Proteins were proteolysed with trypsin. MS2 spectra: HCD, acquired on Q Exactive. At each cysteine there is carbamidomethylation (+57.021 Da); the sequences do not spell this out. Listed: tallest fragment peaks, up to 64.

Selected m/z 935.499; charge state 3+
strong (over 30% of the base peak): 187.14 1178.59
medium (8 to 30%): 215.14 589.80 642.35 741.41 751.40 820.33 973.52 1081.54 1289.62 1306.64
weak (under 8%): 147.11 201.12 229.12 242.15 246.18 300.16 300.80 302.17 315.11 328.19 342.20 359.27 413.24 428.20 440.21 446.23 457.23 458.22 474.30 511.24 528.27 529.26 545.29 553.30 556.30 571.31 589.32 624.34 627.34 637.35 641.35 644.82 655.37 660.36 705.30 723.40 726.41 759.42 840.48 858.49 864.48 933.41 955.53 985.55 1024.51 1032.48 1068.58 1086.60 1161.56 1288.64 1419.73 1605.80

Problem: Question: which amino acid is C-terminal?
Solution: K = lysine.

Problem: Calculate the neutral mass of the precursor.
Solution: Multiplying (m/z − 1.00728) by 3 gives a neutral mass of 2803.475 Da.

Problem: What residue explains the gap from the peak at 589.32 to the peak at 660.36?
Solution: The spacing comes out at 71.04. That corresponds to alanine (A), residue mass 71.04.

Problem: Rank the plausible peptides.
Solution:
1. TISSSLAVVDLIDAIQPGCINYDLVK (prob. 0.99)

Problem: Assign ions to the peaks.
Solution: 147.11 (y1) | 187.14 (a2) | 201.12 (int IS) | 215.14 (b2) | 229.12 (int DL) | 242.15 (int IQ) | 246.18 (y2) | 300.16 (int IDA) | 302.17 (b3) | 315.11 (int PGC) | 328.19 (int VDL) | 342.20 (int DLI) | 359.27 (y3) | 413.24 (int LIDA) | 457.23 (int DLID) | 458.22 (b5-H2O) | 474.30 (y4) | 571.31 (b6-H2O) | 589.32 (b6) | 589.80 (y10++) | 637.35 (y5) | 642.35 (b7-H2O) | 644.82 (y11-H2O++) | 660.36 (b7) | 705.30 (int PGCINY) | 741.41 (b8-H2O) | 751.40 (y6) | 759.42 (b8) | 840.48 (b9-H2O) | 858.49 (b9) | 864.48 (y7) | 973.52 (b10) | 1024.51 (y8) | 1068.58 (b11-H2O) | 1081.54 (y9) | 1086.60 (b11) | 1161.56 (y10-NH3) | 1178.59 (y10) | 1288.64 (y11-H2O) | 1289.62 (y11-NH3) | 1306.64 (y11) | 1419.73 (y12) | 1605.80 (y14)